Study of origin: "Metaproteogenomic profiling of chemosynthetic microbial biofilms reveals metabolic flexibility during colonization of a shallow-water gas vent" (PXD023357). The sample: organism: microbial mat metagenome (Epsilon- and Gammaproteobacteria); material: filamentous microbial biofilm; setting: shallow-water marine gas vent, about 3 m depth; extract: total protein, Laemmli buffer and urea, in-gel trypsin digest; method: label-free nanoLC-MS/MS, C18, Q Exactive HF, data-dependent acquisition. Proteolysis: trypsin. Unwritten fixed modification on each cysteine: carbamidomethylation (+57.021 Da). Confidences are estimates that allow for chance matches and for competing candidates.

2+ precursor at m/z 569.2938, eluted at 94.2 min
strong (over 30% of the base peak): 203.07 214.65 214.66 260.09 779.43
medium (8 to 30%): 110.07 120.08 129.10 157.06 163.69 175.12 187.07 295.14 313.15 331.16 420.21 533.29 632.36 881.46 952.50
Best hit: SDGVFVLDASK, probability 0.99
Matched intensity: 49%; Backbone bonds with an ion: 6 of 10; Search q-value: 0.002; Precursor neutral mass: 1136.573 Da; Stretches of unproven order: S1-D2, D8-K11
Peak labels: 420.21: y4; 533.29: y5; 632.36: y6; 779.43: y7; 203.07: b2; 260.09: b3; 129.10: y1-H2O; 187.07: internal DA; 120.08: imm(F)